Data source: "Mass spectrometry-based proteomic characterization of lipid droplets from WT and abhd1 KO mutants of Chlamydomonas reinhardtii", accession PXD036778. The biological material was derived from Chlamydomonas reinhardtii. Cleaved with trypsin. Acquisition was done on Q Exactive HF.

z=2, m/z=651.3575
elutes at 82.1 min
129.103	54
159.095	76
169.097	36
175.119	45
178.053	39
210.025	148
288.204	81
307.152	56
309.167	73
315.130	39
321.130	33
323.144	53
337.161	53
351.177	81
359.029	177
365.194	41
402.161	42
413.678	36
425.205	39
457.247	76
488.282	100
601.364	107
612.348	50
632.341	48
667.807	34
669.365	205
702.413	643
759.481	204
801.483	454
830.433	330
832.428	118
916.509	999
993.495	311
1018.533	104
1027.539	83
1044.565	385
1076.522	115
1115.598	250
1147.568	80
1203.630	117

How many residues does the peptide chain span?
The peptide is 12 residues long.

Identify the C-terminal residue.
Arginine (R).

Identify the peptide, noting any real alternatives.
1. VSAQDVTLAELR (prob. 99%)

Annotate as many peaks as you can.
169.097 (b2-H2O), 175.119 (y1), 288.204 (y2), 315.130 (internal AQD), 402.161 (internal SAQD), 488.282 (y4), 601.364 (y5), 702.413 (y6), 801.483 (y7), 916.509 (y8), 1027.539 (y9-NH3), 1044.565 (y9), 1115.598 (y10)

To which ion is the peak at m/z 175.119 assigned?
Peak m/z 175.119 -> y1: the last residue (R), charge 1+.

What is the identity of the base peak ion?
m/z 916.509 corresponds to y8, i.e. the last 8 residues (DVTLAELR), charge 1+.

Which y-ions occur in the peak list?
y1, y2, y4, y5, y6, y7, y8, y9 and y10.

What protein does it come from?
DUF1421 domain-containing protein (CHLRE_13g590650v5, A0A2K3D123), residues 106 to 117.